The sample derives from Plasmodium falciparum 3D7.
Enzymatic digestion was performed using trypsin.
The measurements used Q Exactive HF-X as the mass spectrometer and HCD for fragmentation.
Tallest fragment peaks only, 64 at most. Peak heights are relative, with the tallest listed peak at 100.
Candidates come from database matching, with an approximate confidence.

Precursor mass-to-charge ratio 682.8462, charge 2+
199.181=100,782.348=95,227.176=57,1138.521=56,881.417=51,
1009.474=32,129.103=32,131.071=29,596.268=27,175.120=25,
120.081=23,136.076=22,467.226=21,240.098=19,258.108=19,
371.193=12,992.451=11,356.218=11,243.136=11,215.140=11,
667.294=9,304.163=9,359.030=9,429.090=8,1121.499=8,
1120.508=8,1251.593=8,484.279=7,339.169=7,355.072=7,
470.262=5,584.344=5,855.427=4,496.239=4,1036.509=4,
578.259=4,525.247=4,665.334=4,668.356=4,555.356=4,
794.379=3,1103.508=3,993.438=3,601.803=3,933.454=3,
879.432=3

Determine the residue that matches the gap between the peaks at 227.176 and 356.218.
The gap comes to 129.042. The residue that fits is glutamate (E), residue mass 129.043.

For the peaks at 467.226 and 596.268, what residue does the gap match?
Taking the difference yields 129.042, in agreement with glutamate (E), residue mass 129.043.

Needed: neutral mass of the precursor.
It is 1363.678 Da, since (m/z − 1.00728) × 2 gives that value.

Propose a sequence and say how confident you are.
LLEQVWEYER
Conf.: 0.99

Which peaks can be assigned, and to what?
199.181 is a(2), 782.348 is y(5), 227.176 is b(2), 1138.521 is y(8), 881.417 is y(6), 1009.474 is y(7), 596.268 is y(4), 175.120 is y(1), 136.076 is imm(Y), 467.226 is y(3), 240.098 is internal EQ-H2O, 258.108 is internal EQ, 371.193 is internal LEQ, 992.451 is y(7)-NH3, 356.218 is b(3), 243.136 is internal LE, 215.140 is internal LE-CO, 304.163 is y(2), 1121.499 is y(8)-NH3, 1120.508 is y(8)-H2O, 1251.593 is y(9), 484.279 is b(4), 470.262 is internal LEQV, 496.239 is y(7)-H2O²⁺, 578.259 is y(4)-H2O

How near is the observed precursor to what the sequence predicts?
The calculated m/z equals 682.8459; accordingly, the error equals +0.5 ppm.